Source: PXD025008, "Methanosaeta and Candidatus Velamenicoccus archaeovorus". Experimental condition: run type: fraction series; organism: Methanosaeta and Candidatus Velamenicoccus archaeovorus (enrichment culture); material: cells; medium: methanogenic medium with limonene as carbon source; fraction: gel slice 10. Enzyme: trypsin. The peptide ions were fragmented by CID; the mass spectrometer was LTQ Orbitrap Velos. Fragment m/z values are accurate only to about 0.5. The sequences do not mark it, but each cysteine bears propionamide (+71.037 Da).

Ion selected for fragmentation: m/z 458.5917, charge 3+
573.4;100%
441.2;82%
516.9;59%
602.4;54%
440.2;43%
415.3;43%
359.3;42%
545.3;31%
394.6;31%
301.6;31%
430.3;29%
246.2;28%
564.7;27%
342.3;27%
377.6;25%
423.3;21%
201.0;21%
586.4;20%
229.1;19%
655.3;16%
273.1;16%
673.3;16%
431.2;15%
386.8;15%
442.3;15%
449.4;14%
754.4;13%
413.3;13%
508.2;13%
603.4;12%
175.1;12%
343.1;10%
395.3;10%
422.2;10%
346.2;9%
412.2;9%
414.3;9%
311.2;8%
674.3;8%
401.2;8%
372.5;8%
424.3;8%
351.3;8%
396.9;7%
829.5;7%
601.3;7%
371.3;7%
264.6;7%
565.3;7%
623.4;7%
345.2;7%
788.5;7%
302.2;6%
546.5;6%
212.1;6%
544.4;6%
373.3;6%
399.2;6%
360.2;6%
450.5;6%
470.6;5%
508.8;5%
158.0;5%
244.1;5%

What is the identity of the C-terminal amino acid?
The residue is arginine (R).

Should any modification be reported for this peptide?
Nope.

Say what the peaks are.
175.1 = y1 +R, 246.2 = y2 +A, 359.3 = y3 +L, 545.3 = y4 +W, 602.4 = y5 +G, 301.6 = y5++, 351.3 = y6++ +V, 788.5 = y7 +S, 394.6 = y7++, 516.9 = y9++ +LM, 573.4 = y10++ +I, 229.1 = b2 +DL, 586.4 = b5 +ILM, 673.3 = b6 +S, 386.8 = b7++ +V, 829.5 = b8 +G, 415.3 = b8++, 754.4 = b7-H2O, 342.3 = b3 or y3-NH3, 360.2 = y3 isotope, 546.5 = y4 isotope, 603.4 = y5 isotope, 674.3 = b6 isotope

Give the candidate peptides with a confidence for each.
DLILMSVGWLAR
Estimated confidence: 0.99

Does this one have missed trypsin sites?
Zero missed sites.

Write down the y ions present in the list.
y1, y2, y3, y4, y5, y6, y7, y9 and y10.

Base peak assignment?
The identity of the m/z 573.4 peak is y10++: the last 10 residues (ILMSVGWLAR), charge 2+.